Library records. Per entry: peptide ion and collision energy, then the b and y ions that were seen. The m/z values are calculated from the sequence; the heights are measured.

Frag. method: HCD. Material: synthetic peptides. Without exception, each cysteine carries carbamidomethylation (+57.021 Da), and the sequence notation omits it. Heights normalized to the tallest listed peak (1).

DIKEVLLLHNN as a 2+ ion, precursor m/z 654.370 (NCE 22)
(133.0608, 0.04) <y1>|(229.1183, 0.07) <b2>|(247.1037, 0.25) <y2>|(357.2133, 0.13) <b3>|(384.1626, 0.58) <y3>|(486.2558, 0.20) <b4>|(497.2467, 0.43) <y4>|(531.3213, 0.17) <b9(2+)>|(540.3140, 1.00) <y9(2+)>|(585.3243, 0.28) <b5>
(588.3428, 0.55) <b10(2+)>|(596.8561, 0.97) <y10(2+)>|(610.3307, 0.38) <y5>|(698.4083, 0.26) <b6>|(723.4148, 0.37) <y6>|(811.4924, 0.26) <b7>|(822.4832, 0.22) <y7>|(924.5764, 0.25) <b8>|(951.5258, 0.33) <y8>|(1061.6354, 0.15) <b9>
(1079.6207, 0.08) <y9>

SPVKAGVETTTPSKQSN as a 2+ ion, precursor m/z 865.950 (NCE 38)
(133.0608, 0.25) <y1>|(185.0921, 1.00) <b2>|(220.0928, 0.07) <y2>|(284.1605, 0.55) <b3>|(348.1514, 0.16) <y3>|(412.2554, 0.20) <b4>|(476.2463, 0.21) <y4>|(483.2926, 0.46) <b5>|(540.3140, 0.15) <b6>|(563.2784, 0.11) <y5>
(639.3824, 0.18) <b7>|(660.3311, 0.97) <y6>|(724.3730, 0.05) <y14(2+)>|(761.3788, 0.17) <y7>|(768.4250, 0.14) <b8>|(862.4265, 0.06) <y8>|(869.4727, 0.12) <b9>|(963.4742, 0.08) <y9>|(970.5204, 0.06) <b10>|(1071.5681, 0.19) <b11>
(1092.5167, 0.10) <y10>|(1191.5852, 0.05) <y11>|(1248.6067, 0.11) <y12>|(1319.6438, 0.16) <y13>|(1447.7388, 0.05) <y14>

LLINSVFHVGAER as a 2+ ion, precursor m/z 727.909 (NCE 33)
(175.1190, 0.23) <y1>|(227.1754, 0.98) <b2>|(304.1616, 0.04) <y2>|(334.6774, 0.06) <y6(2+)>|(340.2595, 0.09) <b3>|(375.1987, 0.04) <y3>|(408.2116, 0.08) <y7(2+)>|(432.2201, 0.50) <y4>|(454.3024, 0.05) <b4>|(457.7458, 0.04) <y8(2+)>
(501.2618, 0.11) <y9(2+)>|(531.2885, 0.34) <y5>|(541.3344, 0.05) <b5>|(558.2833, 0.36) <y10(2+)>|(614.8253, 0.56) <y11(2+)>|(640.4028, 0.01) <b6>|(668.3475, 0.59) <y6>|(671.3673, 0.19) <y12(2+)>|(815.4158, 1.00) <y7>|(914.4843, 0.31) <y8>
(924.5302, 0.06) <b8>|(1001.5163, 0.43) <y9>|(1023.5986, 0.04) <b9>|(1115.5592, 0.80) <y10>|(1228.6433, 0.35) <y11>|(1280.6997, 0.01) <b12>|(1341.7274, 0.02) <y12>

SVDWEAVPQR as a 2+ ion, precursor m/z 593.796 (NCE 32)
(175.1190, 0.27) <y1>|(187.1077, 0.39) <b2>|(302.1347, 0.27) <b3>|(303.1775, 0.02) <y2>|(400.2303, 1.00) <y3>|(488.2140, 0.06) <b4>|(499.2987, 0.28) <y4>|(570.3358, 0.85) <y5>|(617.2566, 0.06) <b5>|(688.2937, 0.04) <b6>
(699.3784, 0.75) <y6>|(787.3621, 0.01) <b7>|(885.4577, 0.40) <y7>|(1000.4847, 0.66) <y8>

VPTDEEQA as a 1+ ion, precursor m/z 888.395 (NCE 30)
(197.1284, 0.33) <b2>|(218.1135, 0.21) <y2>|(298.1761, 0.18) <b3>|(347.1561, 0.09) <y3>|(413.2031, 0.60) <b4>|(542.2457, 0.73) <b5>|(671.2883, 0.96) <b6>|(789.3261, 1.00) <y7>|(799.3469, 0.60) <b7>

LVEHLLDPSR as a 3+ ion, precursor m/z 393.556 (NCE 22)
(175.1190, 0.03) <y1>|(180.1055, 0.15) <y3(2+)>|(213.1598, 0.19) <b2>|(237.6190, 0.04) <y4(2+)>|(240.1343, 0.01) <b4(2+)>|(262.1510, 0.03) <y2>|(296.6763, 0.04) <b5(2+)>|(350.7030, 0.01) <y6(2+)>|(353.2183, 0.02) <b6(2+)>|(359.2037, 0.90) <y3>
(410.7318, 0.13) <b7(2+)>|(419.2325, 0.33) <y7(2+)>|(474.2307, 0.32) <y4>|(479.2613, 0.19) <b4>|(483.7538, 0.84) <y8(2+)>|(533.2880, 1.00) <y9(2+)>|(587.3148, 0.23) <y5>|(592.3453, 0.13) <b5>|(700.3988, 0.16) <y6>|(705.4294, 0.01) <b6>
(820.4564, 0.03) <b7>|(837.4577, 0.02) <y7>

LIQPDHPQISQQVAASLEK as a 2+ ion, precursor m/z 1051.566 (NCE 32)
(147.1128, 0.16) <y1>|(227.1754, 0.22) <b2>|(276.1554, 0.24) <y2>|(355.2340, 0.27) <b3>|(389.2395, 0.22) <y3>|(476.2715, 0.43) <y4>|(547.3086, 0.30) <y5>|(618.3457, 0.35) <y6>|(629.3329, 0.05) <b11(2+)>|(693.3622, 0.27) <b12(2+)>
(699.8830, 0.14) <y13(2+)>|(704.3726, 0.38) <b6>|(717.4141, 0.14) <y7>|(742.8964, 0.19) <b13(2+)>|(768.4125, 0.27) <y14(2+)>|(778.4150, 0.08) <b14(2+)>|(801.4254, 0.08) <b7>|(845.4727, 0.11) <y8>|(874.4523, 1.00) <y16(2+)>|(929.4839, 0.41) <b8>
(938.4816, 0.11) <y17(2+)>|(995.0236, 0.08) <y18(2+)>|(1042.5680, 0.32) <b9>|(1060.5634, 0.32) <y10>|(1129.6000, 0.08) <b10>|(1173.6473, 0.14) <y11>|(1257.6586, 0.11) <b11>|(1301.7059, 0.05) <y12>|(1385.7172, 0.19) <b12>|(1398.7587, 0.95) <y13>
(1484.7856, 0.16) <b13>|(1535.8176, 0.16) <y14>|(1626.8599, 0.14) <b15>|(1650.8446, 0.05) <y15>|(1713.8918, 0.05) <b16>|(1747.8973, 0.27) <y16>|(1826.9760, 0.05) <b17>

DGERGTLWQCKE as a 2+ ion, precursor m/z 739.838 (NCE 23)
(276.1554, 0.14) <y2>|(436.1860, 0.21) <y3>|(564.2446, 0.07) <y4>|(602.2642, 0.07) <b10(2+)>|(666.3117, 0.14) <b11(2+)>|(682.3248, 1.00) <y11(2+)>|(729.3526, 0.14) <b7>|(750.3239, 0.07) <y5>|(915.4319, 0.21) <b8>|(1043.4905, 0.29) <b9>
(1203.5211, 0.14) <b10>

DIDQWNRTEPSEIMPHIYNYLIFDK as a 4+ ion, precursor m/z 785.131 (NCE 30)
(147.1128, 0.35) <y1>|(229.1183, 1.00) <b2>|(262.1397, 0.41) <y2>|(344.1452, 0.29) <b3>|(409.2082, 0.73) <y3>|(472.2038, 0.09) <b4>|(522.2922, 0.25) <y4>|(579.7623, 0.04) <b9(2+)>|(635.3763, 0.06) <y5>|(660.6694, 0.29) <y16(3+)>
(663.3481, 0.30) <y10(2+)>|(688.3265, 0.09) <b17(3+)>|(711.8745, 0.97) <y11(2+)>|(777.3947, 0.17) <y12(2+)>|(827.4141, 0.33) <y20(3+)>|(833.9367, 0.06) <y13(2+)>|(889.4406, 0.26) <y21(3+)>|(928.4272, 0.15) <b7>|(932.1268, 0.22) <y22(3+)>|(941.9741, 0.29) <y15(2+)>
(970.4691, 0.57) <y23(3+)>|(990.5004, 0.72) <y16(2+)>|(1029.4749, 0.08) <b8>|(1075.5459, 0.54) <y8>|(1158.5175, 0.59) <b9>|(1188.6299, 0.38) <y9>|(1325.6888, 0.18) <y10>|(1422.7416, 0.70) <y11>

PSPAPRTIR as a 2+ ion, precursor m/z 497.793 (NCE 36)
(175.1190, 0.50) <y1>|(185.0921, 0.32) <b2>|(288.2030, 0.03) <y2>|(321.7059, 0.06) <y5(2+)>|(353.1819, 0.02) <b4>|(357.2245, 0.02) <y6(2+)>|(389.2507, 0.02) <y3>|(405.7509, 1.00) <y7(2+)>|(449.2669, 0.44) <y8(2+)>|(642.4045, 0.09) <y5>
(707.3835, 0.07) <b7>|(713.4417, 0.02) <y6>|(810.4944, 0.24) <y7>|(820.4676, 0.11) <b8>|(897.5265, 0.10) <y8>

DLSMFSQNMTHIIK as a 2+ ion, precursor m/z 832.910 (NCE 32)
(147.1128, 0.24) <y1>|(229.1183, 0.54) <b2>|(260.1969, 0.22) <y2>|(316.1503, 0.81) <b3>|(373.2809, 0.11) <y3>|(447.1908, 0.04) <b4>|(510.3398, 0.28) <y4>|(536.2844, 0.07) <y9(2+)>|(594.2592, 0.07) <b5>|(609.8186, 0.20) <y10(2+)>
(611.3875, 0.18) <y5>|(675.3389, 0.12) <y11(2+)>|(681.2913, 0.07) <b6>|(718.8549, 0.16) <y12(2+)>|(742.4280, 0.12) <y6>|(856.4709, 0.32) <y7>|(923.3928, 0.03) <b8>|(984.5295, 0.19) <y8>|(1071.5615, 1.00) <y9>|(1218.6300, 0.77) <y10>
(1292.5398, 0.06) <b11>|(1349.6704, 0.21) <y11>|(1405.6239, 0.08) <b12>|(1436.7025, 0.21) <y12>|(1518.7080, 0.06) <b13>

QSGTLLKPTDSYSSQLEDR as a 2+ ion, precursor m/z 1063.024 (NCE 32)
(175.1190, 0.08) <y1>|(216.0979, 0.03) <b2>|(273.1194, 0.02) <b3>|(290.1459, 0.05) <y2>|(374.1670, 0.06) <b4>|(419.1885, 0.02) <y3>|(487.2511, 0.05) <b5>|(600.3351, 0.05) <b6>|(699.3126, 0.02) <y12(2+)>|(728.4301, 0.02) <b7>
(747.3632, 0.02) <y6>|(763.3601, 0.08) <y13(2+)>|(834.3952, 0.04) <y7>|(955.4787, 0.02) <y17(2+)>|(1084.4906, 0.17) <y9>|(1300.5652, 0.03) <y11>|(1397.6179, 1.00) <y12>|(1525.7129, 0.21) <y13>|(1638.7970, 0.08) <y14>

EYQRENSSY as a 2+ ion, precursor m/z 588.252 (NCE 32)
(182.0812, 1.00) <y1>|(269.1132, 0.26) <y2>|(293.1132, 0.78) <b2>|(410.6828, 0.06) <b6(2+)>|(454.1989, 0.06) <b7(2+)>|(577.2729, 0.06) <b4>|(755.3318, 0.09) <y6>|(820.3584, 0.28) <b6>|(883.3904, 0.37) <y7>|(907.3904, 0.30) <b7>
(994.4225, 0.39) <b8>

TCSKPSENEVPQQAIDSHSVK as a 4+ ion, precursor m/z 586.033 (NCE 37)
(147.1128, 0.36) <y1>|(239.1099, 0.07) <b4(2+)>|(246.1812, 0.11) <y2>|(262.0856, 0.59) <b2>|(279.1557, 0.11) <y5(2+)>|(333.2133, 0.29) <y3>|(336.6692, 0.05) <y6(2+)>|(349.1176, 0.11) <b3>|(403.8789, 0.08) <y11(3+)>|(452.6951, 0.24) <b8(2+)>
(470.2722, 0.24) <y4>|(477.2126, 0.09) <b4>|(517.2164, 0.83) <b9(2+)>|(557.3042, 0.65) <y5>|(566.7506, 0.20) <b10(2+)>|(605.3148, 0.55) <y11(2+)>|(654.8489, 0.05) <y12(2+)>|(672.3311, 1.00) <y6>|(785.4152, 0.79) <y7>|(790.3400, 0.17) <b7>
(856.4523, 0.72) <y8>|(904.3829, 0.25) <b8>|(984.5109, 0.43) <y9>|(1033.4255, 0.59) <b9>|(1132.4939, 0.39) <b10>|(1209.6222, 0.18) <y11>